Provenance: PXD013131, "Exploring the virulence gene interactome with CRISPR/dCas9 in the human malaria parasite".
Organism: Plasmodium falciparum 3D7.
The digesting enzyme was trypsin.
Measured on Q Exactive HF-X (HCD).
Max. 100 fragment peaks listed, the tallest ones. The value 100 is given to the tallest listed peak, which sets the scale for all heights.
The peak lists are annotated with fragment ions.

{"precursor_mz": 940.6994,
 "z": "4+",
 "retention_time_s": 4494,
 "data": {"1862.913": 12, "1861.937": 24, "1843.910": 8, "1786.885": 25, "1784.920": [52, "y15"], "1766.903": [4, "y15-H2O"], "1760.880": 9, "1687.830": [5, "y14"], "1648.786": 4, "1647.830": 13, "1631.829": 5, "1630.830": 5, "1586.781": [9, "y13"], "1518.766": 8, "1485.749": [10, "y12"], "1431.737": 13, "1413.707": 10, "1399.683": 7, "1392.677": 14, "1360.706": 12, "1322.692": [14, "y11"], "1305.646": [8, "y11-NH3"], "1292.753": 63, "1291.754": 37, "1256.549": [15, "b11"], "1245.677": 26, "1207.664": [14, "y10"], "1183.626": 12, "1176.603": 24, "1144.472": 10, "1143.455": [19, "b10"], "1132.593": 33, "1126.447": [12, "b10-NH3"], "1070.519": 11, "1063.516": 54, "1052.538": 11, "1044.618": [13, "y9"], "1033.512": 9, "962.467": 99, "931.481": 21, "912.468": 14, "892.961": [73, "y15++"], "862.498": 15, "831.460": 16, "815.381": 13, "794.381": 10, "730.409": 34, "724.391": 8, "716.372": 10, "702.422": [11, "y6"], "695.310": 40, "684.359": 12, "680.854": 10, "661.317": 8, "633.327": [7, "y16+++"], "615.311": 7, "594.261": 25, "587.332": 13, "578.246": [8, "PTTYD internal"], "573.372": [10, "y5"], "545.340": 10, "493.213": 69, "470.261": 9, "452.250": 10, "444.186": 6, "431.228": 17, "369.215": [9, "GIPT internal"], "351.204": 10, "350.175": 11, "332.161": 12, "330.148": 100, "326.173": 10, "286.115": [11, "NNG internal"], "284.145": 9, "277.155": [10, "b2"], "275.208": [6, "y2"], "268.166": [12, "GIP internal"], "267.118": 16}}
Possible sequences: {"YIDGNTYDSNIYSANNGIPTTYDYTQIEGQLKK": "fairly confident"}
PTMs: none; Theoretical neutral mass: 3758.7588 Da; Precursor error: +2.6 ppm; Share of listed intensity explained: 23%; Backbone bonds with an ion: 14 of 32; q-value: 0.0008; Protein: Glideosome associated protein with multiple membrane spans 2 (PF3D7_0423500, Q8IFN1); Species: Plasmodium falciparum; Neutral mass: 3758.768 Da; Stretches of unproven order: Y1-I2, D3-N10, Y12-G17, T25-I27, G29-L31